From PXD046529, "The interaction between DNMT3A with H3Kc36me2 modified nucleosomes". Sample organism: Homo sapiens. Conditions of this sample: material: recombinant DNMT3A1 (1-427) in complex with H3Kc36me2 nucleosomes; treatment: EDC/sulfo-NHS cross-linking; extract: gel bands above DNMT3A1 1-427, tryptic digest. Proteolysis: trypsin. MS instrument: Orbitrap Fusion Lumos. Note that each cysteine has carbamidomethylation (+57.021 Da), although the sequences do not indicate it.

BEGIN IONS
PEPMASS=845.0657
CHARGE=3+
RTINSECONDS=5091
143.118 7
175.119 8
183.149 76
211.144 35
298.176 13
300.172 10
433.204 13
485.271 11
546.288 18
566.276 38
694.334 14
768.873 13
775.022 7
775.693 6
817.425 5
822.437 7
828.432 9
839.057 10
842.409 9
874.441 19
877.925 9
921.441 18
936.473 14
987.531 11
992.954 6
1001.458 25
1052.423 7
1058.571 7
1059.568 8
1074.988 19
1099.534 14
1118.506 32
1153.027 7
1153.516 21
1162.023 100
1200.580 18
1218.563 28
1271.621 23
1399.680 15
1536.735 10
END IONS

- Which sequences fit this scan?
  {"PLSSFCSAFHQATYNKQPMYR": "99%"}

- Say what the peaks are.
  y(1): 175.119
y(4): 566.276
y(5): 694.334
y(6): 822.437
y(7): 936.473
y(8): 1099.534
y(9): 1200.580
y(10): 1271.621
y(11): 1399.680
y(12): 1536.735
y(12)^2: 768.873
y(13)^2: 842.409
y(14)^2: 877.925
y(15)^2: 921.441
y(16)^2: 1001.458
y(17)^2: 1074.988
y(18)^2: 1118.506
y(19)^2: 1162.023
y(19)^3: 775.022
y(20)^2: 1218.563
b(2): 211.144
b(3): 298.176
y(19)-H2O^2: 1153.027
y(19)-NH3^2: 1153.516
a(2): 183.149
p-H2O^3: 839.057